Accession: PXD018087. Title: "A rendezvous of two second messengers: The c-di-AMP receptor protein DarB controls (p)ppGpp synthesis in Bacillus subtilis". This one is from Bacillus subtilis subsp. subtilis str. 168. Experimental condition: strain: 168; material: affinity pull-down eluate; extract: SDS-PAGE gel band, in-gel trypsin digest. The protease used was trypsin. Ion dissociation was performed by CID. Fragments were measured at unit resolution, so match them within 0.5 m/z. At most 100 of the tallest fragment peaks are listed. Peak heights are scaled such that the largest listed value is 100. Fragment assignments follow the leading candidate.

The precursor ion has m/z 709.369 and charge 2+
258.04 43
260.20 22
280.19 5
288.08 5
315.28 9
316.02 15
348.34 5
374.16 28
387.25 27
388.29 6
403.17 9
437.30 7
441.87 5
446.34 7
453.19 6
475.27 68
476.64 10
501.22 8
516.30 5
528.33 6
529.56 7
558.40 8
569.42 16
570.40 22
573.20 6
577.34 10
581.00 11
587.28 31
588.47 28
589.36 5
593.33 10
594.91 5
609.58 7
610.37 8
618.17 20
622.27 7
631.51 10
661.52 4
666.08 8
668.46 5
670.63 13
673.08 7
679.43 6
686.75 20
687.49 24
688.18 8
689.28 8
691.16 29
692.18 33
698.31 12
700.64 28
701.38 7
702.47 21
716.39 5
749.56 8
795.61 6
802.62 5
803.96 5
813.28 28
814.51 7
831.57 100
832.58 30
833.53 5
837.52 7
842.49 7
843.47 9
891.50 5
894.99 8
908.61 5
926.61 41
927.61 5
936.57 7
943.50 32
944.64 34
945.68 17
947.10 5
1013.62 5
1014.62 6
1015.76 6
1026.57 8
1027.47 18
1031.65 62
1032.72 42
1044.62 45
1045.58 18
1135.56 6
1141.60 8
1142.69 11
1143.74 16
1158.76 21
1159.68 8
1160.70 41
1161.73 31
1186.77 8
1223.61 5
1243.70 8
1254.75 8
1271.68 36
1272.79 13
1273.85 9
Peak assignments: {"831.57": "y7", "475.27": "y4", "1031.65": "y9", "1044.62": "b9", "258.04": "b2", "1032.72": "y9 isotope", "1160.70": "y10", "1271.68": "b11", "944.64": "y8", "943.50": "b8", "587.28": "b5", "1161.73": "y10 isotope", "832.58": "y7 isotope", "588.47": "y5", "700.64": "prec-H2O++", "387.25": "b3", "260.20": "y2", "570.40": "y5-H2O", "1158.76": "b10", "702.47": "y6", "1027.47": "b9-NH3", "1045.58": "b9 isotope", "945.68": "y8 isotope", "569.42": "b5-H2O", "1272.79": "b11 isotope", "698.31": "b6-H2O", "581.00": "y10++", "1142.69": "y10-H2O", "1141.60": "b10-NH3", "1159.68": "b10 isotope", "1254.75": "b11-NH3", "1243.70": "a11", "1026.57": "b9-H2O", "446.34": "a4", "388.29": "b3 isotope", "1014.62": "y9-NH3", "716.39": "b6", "589.36": "y5 isotope", "1013.62": "y9-H2O"}
Best match: AWESLENITNLK - 0.99
Intensity explained: 61% | Taxon: Bacillus subtilis | Stretches of unproven order: A1-W2